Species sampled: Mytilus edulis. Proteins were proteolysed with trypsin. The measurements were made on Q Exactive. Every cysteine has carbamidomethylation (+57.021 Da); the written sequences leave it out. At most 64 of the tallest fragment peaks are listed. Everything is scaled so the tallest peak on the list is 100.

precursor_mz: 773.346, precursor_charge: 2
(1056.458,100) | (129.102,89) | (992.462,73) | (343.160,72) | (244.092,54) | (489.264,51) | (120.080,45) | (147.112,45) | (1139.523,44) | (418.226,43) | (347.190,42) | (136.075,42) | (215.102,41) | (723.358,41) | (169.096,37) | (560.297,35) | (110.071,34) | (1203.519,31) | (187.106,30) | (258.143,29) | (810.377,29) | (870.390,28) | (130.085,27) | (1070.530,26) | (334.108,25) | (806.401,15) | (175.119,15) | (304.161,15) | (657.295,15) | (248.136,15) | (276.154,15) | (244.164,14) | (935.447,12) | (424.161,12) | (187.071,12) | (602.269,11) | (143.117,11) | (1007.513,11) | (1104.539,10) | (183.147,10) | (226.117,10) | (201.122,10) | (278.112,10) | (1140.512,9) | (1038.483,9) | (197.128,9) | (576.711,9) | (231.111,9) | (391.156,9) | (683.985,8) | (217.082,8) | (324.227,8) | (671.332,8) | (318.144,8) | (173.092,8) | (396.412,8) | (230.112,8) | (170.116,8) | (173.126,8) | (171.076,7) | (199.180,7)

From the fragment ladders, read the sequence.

The precursor at m/z 773.346 with charge 2+ has a neutral mass of 1544.677 Da.

y ladder, starting at 19.018 for water plus a proton, read from the C-terminus:
y1 147.112: +128.094 = K
y2 276.154: +129.042 = E
y3 347.190: +71.036 = A
y4 418.226: +71.036 = A
y5 489.264: +71.038 = A
y6 560.297: +71.033 = A
y7 723.358: +163.061 = Y
y8 870.390: +147.032 = M(+15.99)
y(n) 1056.458: +186.068 = a gap (could be W, or A + D, or E + G, in either order)
y(n) 1203.519: +147.061 = F
From: last y ion; to: whole peptide (MH+); difference: 342.17 = a gap (could be R + W, in either order)

With a proton (1.007) as the starting point, the b ladder from the N-terminus reads:
b2 215.102: +214.095 = a gap (could be D + V, in either order)
b3 343.160: +128.058 = Q

So far the sequence reads (214.095 Da)QF(186.068 Da)M[Oxidation]YAAAAEK, with masses in place of the unread parts.

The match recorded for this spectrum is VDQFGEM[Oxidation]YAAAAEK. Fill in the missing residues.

VD accounts for the 214.095 gap (calc. 214.095).
GE accounts for the 186.068 gap (calc. 186.064).
The whole peptide comes to 1544.682 Da, against 1544.677 measured.

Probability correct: 99%
Annotated peaks:
ion	m/z
immonium F	120.080
y1-H2O	129.102
y1-NH3	130.085
immonium Y	136.075
y1	147.112
internal-GE	187.071
a2	187.106
b2	215.102
internal-DQ	244.092
y2-H2O	258.143
y2	276.154
b3	343.160
y3	347.190
internal-DQF	391.156
y4	418.226
y5	489.264
y6	560.297
y11++	602.269
y12-H2O++	657.295
y7	723.358
y8-CH4SO	806.401
y8	870.390
y10-CH4SO	992.462
y10	1056.458
y11-CH4SO	1139.523
y11	1203.519